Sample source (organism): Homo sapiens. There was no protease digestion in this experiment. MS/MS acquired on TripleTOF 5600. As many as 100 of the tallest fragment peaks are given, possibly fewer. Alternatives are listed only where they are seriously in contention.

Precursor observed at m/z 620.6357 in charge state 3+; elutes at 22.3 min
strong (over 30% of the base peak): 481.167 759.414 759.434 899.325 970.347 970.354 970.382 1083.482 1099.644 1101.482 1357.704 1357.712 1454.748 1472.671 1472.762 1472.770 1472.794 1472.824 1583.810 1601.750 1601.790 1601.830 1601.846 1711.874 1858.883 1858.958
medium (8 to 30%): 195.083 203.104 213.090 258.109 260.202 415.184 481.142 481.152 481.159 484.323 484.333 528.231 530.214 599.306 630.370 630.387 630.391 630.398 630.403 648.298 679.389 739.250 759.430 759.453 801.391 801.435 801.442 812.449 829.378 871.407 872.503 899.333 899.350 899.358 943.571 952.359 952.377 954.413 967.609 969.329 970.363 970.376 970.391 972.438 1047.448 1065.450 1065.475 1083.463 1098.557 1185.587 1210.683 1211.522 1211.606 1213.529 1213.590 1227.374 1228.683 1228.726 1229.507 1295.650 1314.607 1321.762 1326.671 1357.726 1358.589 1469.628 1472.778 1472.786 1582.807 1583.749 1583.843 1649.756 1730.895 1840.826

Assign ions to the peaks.
y2 +LK at 260.202, y5 +EQL at 630.387, y6 +E at 759.430, y7 +L at 872.503, y8 +A at 943.571, y9 +R at 1099.644, y10 +E at 1228.683, y11 +E at 1357.726, y11++ at 679.389, y12 +D at 1472.762, y13 +E at 1601.790, y13++ at 801.391, y14 +E at 1730.895, b9 at 1101.482, y4-NH3 at 484.323, y10-H2O at 1210.683, y12-H2O at 1454.748, y13-H2O at 1583.810, b7-H2O at 899.333, b8-H2O at 970.376, b9-H2O at 1083.463, b10-NH3 at 1213.529, b12-H2O at 1469.628

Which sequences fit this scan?
EEEDEERALEEQLLK
Match probability: 0.99

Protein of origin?
Cysteine-rich hydrophobic domain-containing protein 2 (CHIC2, Q9UKJ5), residues 10 to 24.

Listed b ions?
b9.

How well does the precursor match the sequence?
The calculated m/z is 620.6338, so the error is +3.0 ppm.